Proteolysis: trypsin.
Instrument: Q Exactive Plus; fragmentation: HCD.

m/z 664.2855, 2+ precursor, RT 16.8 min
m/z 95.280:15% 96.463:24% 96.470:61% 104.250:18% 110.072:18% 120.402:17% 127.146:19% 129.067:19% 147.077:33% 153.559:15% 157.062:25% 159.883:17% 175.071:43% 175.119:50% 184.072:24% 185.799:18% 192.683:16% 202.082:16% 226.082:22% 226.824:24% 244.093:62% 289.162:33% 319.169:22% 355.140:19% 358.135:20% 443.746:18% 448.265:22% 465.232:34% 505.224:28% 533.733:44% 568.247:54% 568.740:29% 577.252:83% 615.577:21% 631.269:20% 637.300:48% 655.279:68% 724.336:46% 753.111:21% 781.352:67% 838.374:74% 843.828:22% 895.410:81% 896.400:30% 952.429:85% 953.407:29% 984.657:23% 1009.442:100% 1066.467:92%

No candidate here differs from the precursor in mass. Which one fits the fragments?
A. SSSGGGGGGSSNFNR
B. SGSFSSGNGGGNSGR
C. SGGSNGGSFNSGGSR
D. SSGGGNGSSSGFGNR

Option A. b and y ions matched: 14 for A, 2 for B, 4 for C and 6 for D.

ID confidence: confident
Annotation: y1+ (175.119), y2+ (289.162), y5+ (637.300), y6+ (724.336), y7+ (781.352), y8+ (838.374), y9+ (895.410), y10+ (952.429), y11+ (1009.442), y11++ (505.224), y12+ (1066.467), y12++ (533.733), y13++ (577.252), b2+ (175.071), y13-H2O++ (568.247), y13-NH3++ (568.740), b2-H2O+ (157.062), b3-H2O+ (244.093), b5-H2O+ (358.135), a2+ (147.077), parent-H2O++ (655.279), int SN-H2O (184.072), int SN (202.082)